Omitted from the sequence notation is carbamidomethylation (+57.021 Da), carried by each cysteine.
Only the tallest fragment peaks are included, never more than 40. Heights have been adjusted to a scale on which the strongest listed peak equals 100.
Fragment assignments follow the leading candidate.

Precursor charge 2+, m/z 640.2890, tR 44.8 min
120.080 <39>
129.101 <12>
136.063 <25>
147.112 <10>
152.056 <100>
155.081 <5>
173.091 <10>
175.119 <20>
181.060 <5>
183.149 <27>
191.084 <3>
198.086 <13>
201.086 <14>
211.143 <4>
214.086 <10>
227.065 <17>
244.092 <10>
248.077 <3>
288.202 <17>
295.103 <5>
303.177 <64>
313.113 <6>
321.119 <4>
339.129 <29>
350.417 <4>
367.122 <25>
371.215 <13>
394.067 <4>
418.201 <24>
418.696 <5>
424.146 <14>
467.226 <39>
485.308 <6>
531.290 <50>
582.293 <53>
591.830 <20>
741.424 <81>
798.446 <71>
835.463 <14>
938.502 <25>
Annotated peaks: int GP 155.081; y(1) 175.119; int PI-28 183.149; int PI 211.143; b(2)-17 227.065; b(2) 244.092; y(3) 303.177; b(3)-98 313.113; y(7)^2 371.215; b(3)-17 394.067; y(4) 418.201; y(5) 531.290; y(7) 741.424; y(8) 798.446; y(10)-98 938.502
Proposed sequence: QDS(ph)AGPILDGAR - very strong
Calculated mass: 1278.5605 Da; Protein: Cingulin-like protein 1 (Cgnl1, Q6AW69); Residues: 282-293; Taxon: Mus musculus; Precursor neutral mass: 1278.563 Da; Residues whose order the peaks leave open: Q1-D2, S3-A4, P6-I7, G10-A11

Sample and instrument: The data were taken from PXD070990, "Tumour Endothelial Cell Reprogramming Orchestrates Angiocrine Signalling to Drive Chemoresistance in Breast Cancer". Sample: Mus musculus. Recorded for this sample: strain: MMTV-PyMT tumour-derived cancer cells; material: cultured tumour epithelial cells; time: 2 days; extract: phosphopeptides (TiO2 enrichment). The digestion used trypsin. Instrument for these spectra: Q Exactive.